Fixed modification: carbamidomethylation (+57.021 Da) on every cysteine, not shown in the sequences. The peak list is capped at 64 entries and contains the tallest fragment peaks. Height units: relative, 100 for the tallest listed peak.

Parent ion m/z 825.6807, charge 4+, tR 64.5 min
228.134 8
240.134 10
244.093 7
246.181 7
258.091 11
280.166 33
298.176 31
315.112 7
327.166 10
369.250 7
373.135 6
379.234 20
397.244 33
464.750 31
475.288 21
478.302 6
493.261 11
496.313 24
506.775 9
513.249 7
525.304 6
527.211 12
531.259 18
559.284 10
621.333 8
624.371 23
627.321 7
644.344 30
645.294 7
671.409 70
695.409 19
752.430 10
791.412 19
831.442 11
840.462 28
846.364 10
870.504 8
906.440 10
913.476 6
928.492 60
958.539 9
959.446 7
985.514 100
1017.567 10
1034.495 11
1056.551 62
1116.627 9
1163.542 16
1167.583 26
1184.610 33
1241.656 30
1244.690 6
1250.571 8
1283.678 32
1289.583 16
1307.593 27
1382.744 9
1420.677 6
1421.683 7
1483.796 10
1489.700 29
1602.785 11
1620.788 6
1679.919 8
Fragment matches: {"y2 +VK": 246.181, "y4 +TQ": 475.288, "y6 +PV": 671.409, "y7 +C": 831.442, "y8 +P": 928.492, "y8^2+": 464.750, "y9 +G": 985.514, "y9^2+": 493.261, "y10 +A": 1056.551, "y11 +Q": 1184.610, "y12 +V": 1283.678, "y13 +V": 1382.744, "y14 +T": 1483.796, "y16 +PV": 1679.919, "y16^2+": 840.462, "b5": 531.259, "b6 +I": 644.344, "b7 +F": 791.412, "b8 +D": 906.440, "b9 +Q": 1034.495, "b10 +E": 1163.542, "b11 +S": 1250.571, "b12 +G": 1307.593, "b13 +I": 1420.677, "b15 +SI": 1620.788, "y11-NH3": 1167.583, "b5-H2O": 513.249, "b6-NH3": 627.321, "b12-H2O": 1289.583, "b14-H2O": 1489.700, "b15-H2O": 1602.785, "VQ internal": 228.134, "DQ internal": 244.093, "PC internal": 258.091, "SIP-H2O internal": 280.166, "SIP internal": 298.176, "GPC internal": 315.112, "DQE internal": 373.135, "SIPV internal": 397.244, "PVTVV internal": 496.313, "PVTQV internal": 525.304, "PVTVVQ internal": 624.371, "b13 iso1": 1421.683}
Match: LGMTQIFDQESGISIPVTVVQAGPCPVTQVK, high
Modifications: only the fixed ones
Molecular formula: C145H239N37O46S2
Explained intensity: 81%
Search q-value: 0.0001
Source protein: Large ribosomal subunit protein uL3 (rplC, P73320)
Residues: 10-40
Organism: Synechocystis sp.
Order not fixed by the main ion series: L1-Q5, S14-I15, P16-V17, P26-V27, T28-Q29, V30-K31

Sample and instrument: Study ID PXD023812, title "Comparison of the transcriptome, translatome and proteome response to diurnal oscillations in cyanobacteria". Species: Synechocystis sp. PCC 6803 substr. GT-I. Sample details: strain: PCC 6803 substrain GT-I; material: cells; medium: BG-11; setting: turbidostat photobioreactor, artificial day-night light regime, 7% CO2. Proteins were subjected to digestion with trypsin. Mass spectrometer: Q Exactive HF. Fragmentation method: HCD.